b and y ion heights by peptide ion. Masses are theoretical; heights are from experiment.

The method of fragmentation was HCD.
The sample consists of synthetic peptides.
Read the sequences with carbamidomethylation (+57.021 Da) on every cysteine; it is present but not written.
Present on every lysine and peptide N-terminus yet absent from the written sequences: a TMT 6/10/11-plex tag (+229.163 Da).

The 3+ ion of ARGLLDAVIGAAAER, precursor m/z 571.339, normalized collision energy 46
175.119(32) [y1+]
229.158(5) [b2++]
257.669(5) [b3++]
301.207(3) [b1+]
304.162(2) [y2+]
314.211(3) [b4++]
370.753(5) [b5++]
375.199(4) [y3+]
428.266(100) [b6++]
446.236(6) [y4+]
457.308(2) [b2+]
463.785(23) [b7++]
513.319(17) [b8++]
514.330(2) [b3+]
517.273(6) [y5+]
569.861(4) [b9++]
574.294(39) [y6+]
598.372(13) [b10++]
627.414(3) [b4+]
633.890(3) [b11++]
687.378(21) [y7+]
740.498(2) [b5+]
769.449(1) [b14++]
786.447(5) [y8+]
855.525(28) [b6+]
857.484(10) [y9+]
926.562(10) [b7+]
972.511(2) [y10+]
1025.630(4) [b8+]

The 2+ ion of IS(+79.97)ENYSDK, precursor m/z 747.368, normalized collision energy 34
343.254(40) [b1+]
376.276(100) [y1+]
491.303(13) [y2+]
510.253(5) [b2+]
578.335(19) [y3+]
639.295(2) [b3+]
741.398(13) [y4+]
753.338(4) [b4+]
855.441(16) [y5+]
916.401(2) [b5+]
984.484(14) [y6+]
1118.460(5) [b7+]
1151.482(2) [y7+]

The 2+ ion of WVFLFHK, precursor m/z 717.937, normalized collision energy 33
376.276(94) [y1+]
416.250(100) [b1+]
460.781(3) [y5++]
510.316(7) [y6++]
513.335(88) [y2+]
515.318(83) [b2+]
660.403(77) [y3+]
662.386(67) [b3+]
773.487(39) [y4+]
775.470(66) [b4+]
920.556(70) [y5+]
922.539(49) [b5+]
1019.624(49) [y6+]
1059.598(19) [b6+]

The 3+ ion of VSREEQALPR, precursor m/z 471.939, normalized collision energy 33
136.589(1) [y2++]
175.119(31) [y1+]
193.132(1) [y3++]
272.172(41) [y2+]
286.690(24) [b3++]
292.679(1) [y5++]
329.239(14) [b1+]
351.211(12) [b4++]
385.256(20) [y3+]
415.732(50) [b5++]
456.293(46) [y4+]
479.761(37) [b6++]
499.773(1) [y8++]
515.280(82) [b7++]
543.289(16) [y9++]
571.822(100) [b8++]
584.352(36) [y5+]
620.348(15) [b9++]
713.394(9) [y6+]
842.437(7) [y7+]
958.516(2) [b6+]
1029.553(3) [b7+]
1142.637(2) [b8+]

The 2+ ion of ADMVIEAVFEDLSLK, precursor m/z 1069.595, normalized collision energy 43
301.207(10) [b1+]
376.276(26) [y1+]
416.234(100) [b2+]
489.360(11) [y2+]
547.275(61) [b3+]
576.392(11) [y3+]
646.343(51) [b4+]
689.476(9) [y4+]
759.427(21) [b5+]
804.503(4) [y5+]
888.470(30) [b6+]
933.545(2) [y6+]
959.507(18) [b7+]
1058.575(5) [b8+]
1080.614(3) [y7+]
1179.682(1) [y8+]
1449.713(1) [b11+]

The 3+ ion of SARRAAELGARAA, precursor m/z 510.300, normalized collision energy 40
161.092(47) [y2+]
272.674(19) [b3++]
317.193(21) [y3+]
350.724(26) [b4++]
388.230(21) [y4+]
421.762(10) [b6++]
445.252(68) [y5+]
486.283(58) [b7++]
493.281(55) [y10++]
544.340(15) [b3+]
558.336(100) [y6+]
571.331(42) [y11++]
606.850(96) [y12++]
687.378(100) [y7+]
758.416(50) [y8+]
829.453(63) [y9+]